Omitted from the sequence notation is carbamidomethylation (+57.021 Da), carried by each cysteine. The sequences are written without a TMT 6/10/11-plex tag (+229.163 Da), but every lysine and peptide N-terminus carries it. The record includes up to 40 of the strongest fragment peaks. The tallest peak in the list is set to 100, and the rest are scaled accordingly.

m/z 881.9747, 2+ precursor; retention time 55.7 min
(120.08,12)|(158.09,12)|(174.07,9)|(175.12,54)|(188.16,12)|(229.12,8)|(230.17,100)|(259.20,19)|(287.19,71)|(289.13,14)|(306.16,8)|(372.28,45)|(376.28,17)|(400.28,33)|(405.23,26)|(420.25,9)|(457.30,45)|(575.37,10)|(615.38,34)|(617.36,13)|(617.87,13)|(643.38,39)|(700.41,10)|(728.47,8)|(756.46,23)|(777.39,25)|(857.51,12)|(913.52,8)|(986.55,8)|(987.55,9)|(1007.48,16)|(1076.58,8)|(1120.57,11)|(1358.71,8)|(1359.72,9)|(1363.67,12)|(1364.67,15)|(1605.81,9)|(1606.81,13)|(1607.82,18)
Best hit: GIGWLTEGSVEVMR - very high
PTMs: only the fixed ones; Formula: C75[13C]4H128N19[15N]O23S; Theoretical neutral mass: 1761.9286 Da; Precursor error: +3.5 ppm; Backbone bonds with an ion: 10 of 13; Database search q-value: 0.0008; Protein match: Nebulin (Neb, A0A571BF58); Species: Mus musculus; Neutral mass: 1761.935 Da; Order not fixed by the main ion series: G8-E11
Peak assignments: 158.09 y1-NH3+; 175.12 y1+; 229.12 VE internal; 230.17 intact tag; 259.20 a1+; 287.19 b1+; 289.13 y2-NH3+; 306.16 y2+; 372.28 a2+; 400.28 b2+; 405.23 y3+; 457.30 b3+; 615.38 a4+; 643.38 b4+; 728.47 a5+; 756.46 b5+; 777.39 y7+; 857.51 b6+; 986.55 b7+; 987.55 b7+ isotope; 1007.48 y9+; 1120.57 y10+; 1358.71 b11+; 1359.72 b11+ isotope; 1363.67 y12+; 1364.67 y12+ isotope

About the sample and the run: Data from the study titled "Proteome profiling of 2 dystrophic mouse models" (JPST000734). The material is from Mus musculus. Sample details: strain: C57BL/6 background; material: tibialis anterior muscle; health: mixed: healthy and Duchenne muscular dystrophy models; time: 16 weeks of age; multiplexed genotypes: wild type, mdx, mdx52 (3 mice each); fraction: IEF fraction 50. The peptides come from proteins digested with trypsin. MS instrument: Q Exactive | fragmentation: HCD.